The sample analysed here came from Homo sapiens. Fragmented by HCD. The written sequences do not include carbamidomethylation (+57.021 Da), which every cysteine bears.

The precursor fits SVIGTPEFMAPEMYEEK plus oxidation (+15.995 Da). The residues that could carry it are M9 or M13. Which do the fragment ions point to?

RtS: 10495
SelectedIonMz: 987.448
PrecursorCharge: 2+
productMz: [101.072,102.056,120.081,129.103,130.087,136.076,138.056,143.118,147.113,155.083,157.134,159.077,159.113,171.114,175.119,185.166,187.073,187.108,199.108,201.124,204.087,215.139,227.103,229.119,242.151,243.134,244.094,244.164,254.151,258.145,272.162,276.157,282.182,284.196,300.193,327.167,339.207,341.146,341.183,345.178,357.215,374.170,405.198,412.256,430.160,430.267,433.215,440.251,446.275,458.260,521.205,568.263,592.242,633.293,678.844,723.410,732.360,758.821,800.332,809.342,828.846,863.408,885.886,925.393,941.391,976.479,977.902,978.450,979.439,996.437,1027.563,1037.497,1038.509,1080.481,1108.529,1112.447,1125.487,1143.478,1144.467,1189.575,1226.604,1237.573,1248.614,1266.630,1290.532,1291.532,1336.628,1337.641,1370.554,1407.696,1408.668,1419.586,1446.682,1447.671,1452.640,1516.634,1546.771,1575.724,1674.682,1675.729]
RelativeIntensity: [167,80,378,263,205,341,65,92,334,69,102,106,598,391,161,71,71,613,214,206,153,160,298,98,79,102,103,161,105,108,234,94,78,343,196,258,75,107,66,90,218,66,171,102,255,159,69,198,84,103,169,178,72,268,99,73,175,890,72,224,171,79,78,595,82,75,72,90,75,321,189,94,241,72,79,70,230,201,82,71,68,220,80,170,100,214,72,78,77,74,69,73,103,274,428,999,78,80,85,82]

Modified at M9: SVIGTPEFM(+15.99)APEMYEEK. Take y7 at 925.393 and y8 at 996.437: this evidence fits M9 and not M13.

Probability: 0.99
Assignments:
- y1, 147.113
- y2, 276.157
- y3, 405.198
- y4, 568.263
- y7, 925.393
- y8, 996.437
- y9, 1143.478
- y10, 1290.532
- y11, 1419.586
- y12, 1516.634
- y12^2, 758.821
- y13^2, 809.342
- b2, 187.108
- b3, 300.193
- b4, 357.215
- b5, 458.260
- b9, 978.450
- y1-H2O, 129.103
- y1-NH3, 130.087
- y2-H2O, 258.145
- y12-CH4SO, 1452.640
- y13-H2O^2, 800.332
- y14-H2O^2, 828.846
- y15-NH3^2, 885.886
- b3-H2O, 282.182
- b4-H2O, 339.207
- b5-H2O, 440.251
- a2, 159.113
- a5, 430.267
- int IG-CO, 143.118
- int GT, 159.077
- int IG, 171.114
- int TP, 199.108
- int PE, 227.103
- int IGT-H2O, 254.151
- int IGT, 272.162
- int PEF, 374.170
- int PEFM(+15.99), 521.205
- int PEFM(+15.99)A, 592.242
- imm. E, 102.056
- imm. F, 120.081
- imm. Y, 136.076